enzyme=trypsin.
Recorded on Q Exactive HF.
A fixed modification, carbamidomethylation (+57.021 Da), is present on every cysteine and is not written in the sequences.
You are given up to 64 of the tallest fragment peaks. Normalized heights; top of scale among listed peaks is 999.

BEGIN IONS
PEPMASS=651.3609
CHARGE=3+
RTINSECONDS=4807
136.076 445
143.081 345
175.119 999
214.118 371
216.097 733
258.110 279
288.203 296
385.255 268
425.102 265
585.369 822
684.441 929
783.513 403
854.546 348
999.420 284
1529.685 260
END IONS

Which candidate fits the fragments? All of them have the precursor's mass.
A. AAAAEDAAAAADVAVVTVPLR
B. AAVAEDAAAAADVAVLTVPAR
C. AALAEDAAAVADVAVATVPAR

A, peptide AAAAEDAAAAADVAVVTVPLR. Matched b and y fragment ions: 9 for A, 2 for B and 2 for C.

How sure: fairly confident
Ion assignments: 175.119 y1, 288.203 y2, 385.255 y3, 585.369 y5, 684.441 y6, 783.513 y7, 854.546 y8, 143.081 b2, 214.118 b3, 258.110 internal DAA